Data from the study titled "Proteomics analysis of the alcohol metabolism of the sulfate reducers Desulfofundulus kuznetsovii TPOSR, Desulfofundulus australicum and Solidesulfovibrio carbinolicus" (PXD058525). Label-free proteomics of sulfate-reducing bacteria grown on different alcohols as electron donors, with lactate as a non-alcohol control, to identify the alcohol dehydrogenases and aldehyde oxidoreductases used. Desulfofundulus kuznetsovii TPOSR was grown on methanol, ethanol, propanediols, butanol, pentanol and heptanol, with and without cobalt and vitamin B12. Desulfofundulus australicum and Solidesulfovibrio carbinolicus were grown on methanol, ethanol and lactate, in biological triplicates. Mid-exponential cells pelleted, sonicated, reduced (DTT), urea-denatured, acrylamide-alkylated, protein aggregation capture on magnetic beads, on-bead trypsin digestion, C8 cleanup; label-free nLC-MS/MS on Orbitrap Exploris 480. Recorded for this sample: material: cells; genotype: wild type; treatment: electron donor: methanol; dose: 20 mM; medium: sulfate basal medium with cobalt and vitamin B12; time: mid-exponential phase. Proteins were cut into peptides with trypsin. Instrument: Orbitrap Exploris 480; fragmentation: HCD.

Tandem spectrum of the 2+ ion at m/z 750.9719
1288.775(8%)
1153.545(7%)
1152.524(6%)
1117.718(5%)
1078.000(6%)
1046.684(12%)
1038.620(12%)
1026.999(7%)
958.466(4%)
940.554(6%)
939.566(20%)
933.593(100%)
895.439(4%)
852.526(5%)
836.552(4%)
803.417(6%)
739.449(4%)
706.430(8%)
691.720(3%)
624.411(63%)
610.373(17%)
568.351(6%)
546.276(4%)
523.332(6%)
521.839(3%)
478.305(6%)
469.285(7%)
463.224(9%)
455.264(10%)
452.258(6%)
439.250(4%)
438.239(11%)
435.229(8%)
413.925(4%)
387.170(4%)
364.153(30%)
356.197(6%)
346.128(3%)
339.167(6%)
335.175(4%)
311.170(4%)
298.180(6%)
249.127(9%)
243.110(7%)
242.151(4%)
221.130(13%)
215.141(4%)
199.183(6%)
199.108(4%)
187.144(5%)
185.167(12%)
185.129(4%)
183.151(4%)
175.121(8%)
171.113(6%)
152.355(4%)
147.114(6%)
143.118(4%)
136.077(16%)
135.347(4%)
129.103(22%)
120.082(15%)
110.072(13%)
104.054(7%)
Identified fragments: 171.113 y2-H2O, 185.167 a2, 242.151 y3-H2O, 243.110 GNA internal, 356.197 LGNA internal, 438.239 b5-NH3, 455.264 b5, 568.351 b6, 610.373 y6, 706.430 y7-NH3, 836.552 y8, 933.593 y9, 1046.684 y10, 1117.718 y11, 1288.775 y13
Potential peptides:
* VLGNALPLLPRPAAV (90%)
PTMs: none
Molecular formula: C70H121N19O17
Theoretical neutral mass: 1499.9188 Da
Precursor mass error: +7.0 ppm
Bonds covered: 6 of 14
Protein match: Glutamyl-tRNA(Gln) amidotransferase subunit A (gatA, A0A4P6HTF2)
Order not fixed by the main ion series: V1-L2, G3-N4, P10-V15
Looks chimeric with: TFDVVSLDPPALVK (2+, m/z 750.93): 147.114 y1, 249.127 b2, 364.153 b3, 463.224 b4, 624.411 y6, 852.526 y8, 1038.620 y10